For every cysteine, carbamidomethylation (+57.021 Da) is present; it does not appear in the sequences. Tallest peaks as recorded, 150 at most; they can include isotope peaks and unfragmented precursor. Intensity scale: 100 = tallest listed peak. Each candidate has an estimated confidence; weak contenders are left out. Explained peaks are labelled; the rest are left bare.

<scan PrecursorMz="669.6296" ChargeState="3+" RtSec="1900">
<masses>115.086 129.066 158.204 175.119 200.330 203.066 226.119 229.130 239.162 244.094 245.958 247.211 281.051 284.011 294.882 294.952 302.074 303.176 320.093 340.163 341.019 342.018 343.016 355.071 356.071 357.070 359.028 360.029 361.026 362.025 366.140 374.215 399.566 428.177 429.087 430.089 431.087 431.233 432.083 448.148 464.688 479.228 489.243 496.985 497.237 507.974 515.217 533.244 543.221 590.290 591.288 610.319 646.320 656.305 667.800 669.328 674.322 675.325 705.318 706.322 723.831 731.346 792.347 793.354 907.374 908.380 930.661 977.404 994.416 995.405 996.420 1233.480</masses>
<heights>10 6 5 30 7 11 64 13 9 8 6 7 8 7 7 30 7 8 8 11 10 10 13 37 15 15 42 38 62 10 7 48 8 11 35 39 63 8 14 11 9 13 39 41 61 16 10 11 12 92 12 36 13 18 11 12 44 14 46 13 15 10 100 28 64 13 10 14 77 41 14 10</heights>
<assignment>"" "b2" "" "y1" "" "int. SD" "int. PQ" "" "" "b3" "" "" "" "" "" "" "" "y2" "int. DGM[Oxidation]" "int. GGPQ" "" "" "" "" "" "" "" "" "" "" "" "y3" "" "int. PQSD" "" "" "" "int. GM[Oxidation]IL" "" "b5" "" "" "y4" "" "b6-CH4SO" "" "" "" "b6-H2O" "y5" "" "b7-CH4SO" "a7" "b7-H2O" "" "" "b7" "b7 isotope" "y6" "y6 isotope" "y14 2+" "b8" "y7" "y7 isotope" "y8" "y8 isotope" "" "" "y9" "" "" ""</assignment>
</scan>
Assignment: GADGM[Oxidation]ILGGPQSDSDTDAQR
Certainty: near certain
Mods: oxidation on M5; Chemical formula: C78H127N25O35S; Intensity explained: 55%; Backbone bonds with an ion: 15 of 19; Species: Homo sapiens; Neutral mass: 2005.867 Da

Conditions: organism=Homo sapiens. Digestion was done with trypsin. Ion dissociation was performed by HCD.